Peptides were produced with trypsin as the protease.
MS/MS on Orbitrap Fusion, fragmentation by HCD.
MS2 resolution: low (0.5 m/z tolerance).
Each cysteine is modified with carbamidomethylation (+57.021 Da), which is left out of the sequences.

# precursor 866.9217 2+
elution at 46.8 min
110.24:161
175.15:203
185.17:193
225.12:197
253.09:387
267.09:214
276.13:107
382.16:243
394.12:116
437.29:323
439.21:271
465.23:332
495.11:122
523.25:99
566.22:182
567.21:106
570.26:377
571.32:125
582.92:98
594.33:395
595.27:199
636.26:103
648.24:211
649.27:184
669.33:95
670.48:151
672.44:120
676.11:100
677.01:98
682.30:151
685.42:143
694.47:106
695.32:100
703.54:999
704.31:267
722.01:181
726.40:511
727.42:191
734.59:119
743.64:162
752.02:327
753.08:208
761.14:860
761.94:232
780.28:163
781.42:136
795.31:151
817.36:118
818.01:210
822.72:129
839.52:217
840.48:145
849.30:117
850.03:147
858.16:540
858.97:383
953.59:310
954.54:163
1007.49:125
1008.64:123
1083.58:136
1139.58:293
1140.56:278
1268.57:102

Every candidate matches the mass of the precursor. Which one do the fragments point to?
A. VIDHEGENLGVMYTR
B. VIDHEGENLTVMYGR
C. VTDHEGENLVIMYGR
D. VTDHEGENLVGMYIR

A (VIDHEGENLGVMYTR). Matched fragment ions of the b and y series: 18 for A, 15 for B, 4 for C and 3 for D.

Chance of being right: 99%
Fragment annotation:
175.15  y1
276.13  y2
439.21  y3
570.26  y4
669.33  y5
726.40  y6
839.52  y7
953.59  y8
1139.58  y10
1268.57  y11
703.54  y12^2
761.14  y13^2
817.36  y14^2
465.23  b4
594.33  b5
1007.49  b9
752.02  y13-H2O^2
185.17  a2
437.29  a4
858.16  prec-H2O^2
110.24  immonium H
571.32  y4 iso1
595.27  b5 iso1
727.42  y6 iso1
840.48  y7 iso1
954.54  y8 iso1